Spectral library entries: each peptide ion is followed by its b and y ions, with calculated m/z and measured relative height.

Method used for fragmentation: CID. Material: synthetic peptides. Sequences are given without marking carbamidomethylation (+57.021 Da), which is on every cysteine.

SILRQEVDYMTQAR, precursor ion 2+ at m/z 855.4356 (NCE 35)
769.366:100% (y6+)
941.505:92% (b8+)
983.461:14% (y8+)
727.410:14% (b6+)
884.393:10% (y7+)
1240.563:9% (y10+)
826.478:7% (b7+)
1112.504:7% (y9+)
470.309:6% (b4+)
1104.568:6% (b9+)
1235.609:5% (b10+)
1535.752:4% (b13+)
606.303:3% (y5+)
475.262:3% (y4+)
1336.657:3% (b11+)
1464.715:3% (b12+)
471.256:2% (b8++)
755.378:2% (y12++)
598.367:2% (b5+)
698.836:1% (y11++)
374.215:1% (y3+)
442.700:1% (y7++)
1509.748:1% (y12+)
768.380:1% (b13++)
556.756:1% (y9++)
618.308:1% (b10++)
314.207:1% (b3+)
620.785:1% (y10++)
246.156:1% (y2+)
552.788:1% (b9++)
492.234:1% (y8++)
1396.664:1% (y11+)

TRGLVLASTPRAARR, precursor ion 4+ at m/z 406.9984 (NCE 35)
493.286:100% (y9++)
457.768:59% (y8++)
527.330:34% (b5+)
366.888:30% (y10+++)
549.828:24% (y10++)
329.193:19% (y9+++)
484.292:12% (b14+++)
428.262:11% (b4+)
640.414:9% (b6+)
363.728:7% (y6++)
414.252:5% (y7++)
320.711:5% (b6++)
356.229:4% (b7++)
305.514:4% (y8+++)
175.119:4% (y1+)
599.362:2% (y11++)
264.169:2% (b5++)
508.646:2% (y14+++)
450.269:2% (b9++)
612.365:1% (b12++)
498.795:1% (b10++)
315.178:1% (b3+)
315.201:1% (y5++)
711.451:1% (b7+)
473.294:1% (y4+)
399.745:1% (b8++)
399.911:1% (y11+++)
432.258:1% (b13+++)
456.613:1% (y13+++)
214.634:1% (b4++)
242.821:1% (y6+++)
258.156:1% (b2+)
158.092:1% (b3++)
158.436:1% (y4+++)
331.220:1% (y2+)
629.395:1% (y5+)
402.257:1% (y3+)
798.483:1% (b8+)
237.151:1% (y4++)
166.114:1% (y2++)
684.415:1% (y13++)
899.531:1% (b9+)
725.934:1% (b14++)
726.448:1% (y6+)
827.496:1% (y7+)
762.466:1% (y14++)

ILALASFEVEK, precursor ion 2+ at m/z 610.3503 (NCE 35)
993.525:100% (y9+)
809.404:86% (y7+)
738.367:62% (y6+)
298.213:33% (b3+)
922.488:31% (y8+)
227.175:28% (b2+)
482.334:23% (b5+)
651.335:18% (y5+)
411.297:18% (b4+)
504.266:8% (y4+)
1073.588:8% (b10+)
497.266:7% (y9++)
375.224:7% (y3+)
569.366:6% (b6+)
944.545:6% (b9+)
845.477:5% (b8+)
1106.609:4% (y10+)
553.808:4% (y10++)
716.434:4% (b7+)
276.155:3% (y2+)
326.171:1% (y5++)
461.748:1% (y8++)
405.206:1% (y7++)

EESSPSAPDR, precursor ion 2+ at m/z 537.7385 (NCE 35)
642.321:100% (y6+)
387.199:98% (y3+)
321.664:22% (y6++)
458.236:15% (y4+)
816.385:13% (y8+)
433.157:7% (b4+)
259.092:6% (b2+)
729.353:6% (y7+)
688.278:6% (b7+)
545.268:5% (y5+)
408.696:5% (y8++)
365.180:5% (y7++)
175.119:3% (y1+)
530.209:3% (b5+)
617.241:2% (b6+)
900.358:2% (b9+)
473.217:2% (y9++)
346.124:1% (b3+)
273.138:1% (y5++)
290.146:1% (y2+)
785.331:1% (b8+)
945.427:1% (y9+)

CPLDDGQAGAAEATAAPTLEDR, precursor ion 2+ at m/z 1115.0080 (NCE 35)
730.373:100% (y6+)
801.410:49% (y7+)
1499.643:37% (b16+)
1372.670:32% (y14+)
973.495:29% (y9+)
1044.532:29% (y10+)
1244.612:26% (y12+)
872.411:23% (y18++)
872.447:23% (y8+)
1443.707:23% (y15+)
1173.575:19% (y11+)
1428.606:17% (b15+)
1628.787:16% (y17+)
1185.484:11% (b12+)
1256.521:9% (b13+)
1315.649:8% (y13+)
1056.442:8% (b11+)
857.346:7% (b8+)
985.404:7% (b10+)
1743.814:7% (y18+)
601.229:6% (b5+)
1357.569:6% (b14+)
1858.841:6% (y19+)
786.309:5% (b7+)
786.387:5% (y16++)
486.202:4% (b4+)
1571.766:3% (y16+)
532.273:3% (y4+)
1810.828:3% (b19+)
1939.870:2% (b20+)
986.466:2% (y20++)
1034.993:2% (y21++)
419.188:2% (y3+)
371.175:2% (b3+)
914.367:2% (b9+)
633.320:2% (y5+)
658.250:1% (b6+)
658.328:1% (y13++)
929.924:1% (y19++)
1697.744:1% (b18+)
1596.696:1% (b17+)
722.357:1% (y15++)
1971.925:1% (y20+)
587.291:1% (y11++)

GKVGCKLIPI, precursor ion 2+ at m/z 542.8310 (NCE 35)
856.507:100% (b8+)
229.155:59% (y2+)
477.284:16% (b9++)
428.757:7% (b8++)
899.538:7% (y8+)
800.470:5% (y7+)
342.214:3% (b4+)
342.239:3% (y3+)
514.320:3% (y9++)
186.124:3% (b2+)
743.423:3% (b7+)
743.448:3% (y6+)
285.192:2% (b3+)
502.244:2% (b5+)
583.418:1% (y5+)
630.339:1% (b6+)
450.273:1% (y8++)
455.323:1% (y4+)
953.560:1% (b9+)
292.213:1% (y5++)
372.215:1% (b7++)
372.228:1% (y6++)
251.626:1% (b5++)